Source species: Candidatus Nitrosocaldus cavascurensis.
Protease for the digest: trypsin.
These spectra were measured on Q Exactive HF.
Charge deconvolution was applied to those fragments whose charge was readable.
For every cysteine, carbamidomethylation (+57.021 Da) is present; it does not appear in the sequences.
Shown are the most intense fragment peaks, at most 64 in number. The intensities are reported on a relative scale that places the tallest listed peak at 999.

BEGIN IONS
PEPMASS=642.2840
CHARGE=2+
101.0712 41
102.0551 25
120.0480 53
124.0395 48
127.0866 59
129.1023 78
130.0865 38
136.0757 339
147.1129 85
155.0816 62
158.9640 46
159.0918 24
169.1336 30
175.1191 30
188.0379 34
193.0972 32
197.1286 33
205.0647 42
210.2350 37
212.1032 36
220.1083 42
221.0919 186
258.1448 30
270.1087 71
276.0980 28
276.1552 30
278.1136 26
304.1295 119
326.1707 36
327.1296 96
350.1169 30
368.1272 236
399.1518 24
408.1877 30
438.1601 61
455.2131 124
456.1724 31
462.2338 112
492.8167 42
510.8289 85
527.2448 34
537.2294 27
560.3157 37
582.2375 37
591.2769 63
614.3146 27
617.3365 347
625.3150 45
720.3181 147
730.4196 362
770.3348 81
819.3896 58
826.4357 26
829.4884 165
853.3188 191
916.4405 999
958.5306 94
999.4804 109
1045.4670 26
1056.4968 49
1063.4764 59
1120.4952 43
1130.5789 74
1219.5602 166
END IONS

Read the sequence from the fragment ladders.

Converting the precursor at m/z 642.2840 (2+) to neutral mass gives 1282.553 Da.

y series from the C-terminal end, starting value H2O + H+ (19.018):
y1 147.1129: +128.0951 = K
y2 276.1552: +129.0423 = E
y3 462.2338: +186.0786 = W
y4 591.2769: +129.0431 = E
y5 720.3181: +129.0412 = E
y6 819.3896: +99.0715 = V
y7 916.4405: +97.0509 = P
y8 1063.4764: +147.0359 = M(+15.99)
y9 1120.4952: +57.0188 = G
From the last y ion to the intact peptide (MH+): 163.07 = Y

b ions, from the N-terminus, starting at a proton (1.007):
b2 221.0919: +220.0846 = maybe G + Y; order not shown
b3 368.1272: +147.0353 = M(+15.99)

YGM(+15.99)PVEEWEK is the matched peptide, and its calculated mass is 1282.554 Da.

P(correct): 99%
Assigned peaks:
- y1+, 147.1129
- y2+, 276.1552
- y3+, 462.2338
- y4+, 591.2769
- y5+, 720.3181
- y6+, 819.3896
- y7+, 916.4405
- y8+, 1063.4764
- y9+, 1120.4952
- b2+, 221.0919
- b3+, 368.1272
- y1-H2O+, 129.1023
- y1-NH3+, 130.0865
- y2-H2O+, 258.1448
- y8-CH4SO+, 999.4804
- y8-H2O+, 1045.4670
- y9-CH4SO+, 1056.4968
- b3-CH4SO+, 304.1295
- b3-H2O+, 350.1169
- a2+, 193.0972
- int(PV-CO), 169.1336
- int(PV), 197.1286
- int(GM(+15.99)), 205.0647
- int(PVE), 326.1707
- int(PVEE), 455.2131
- int(PVEEWE), 770.3348
- imm. E, 102.0551
- imm. Y, 136.0757
- imm. W, 159.0918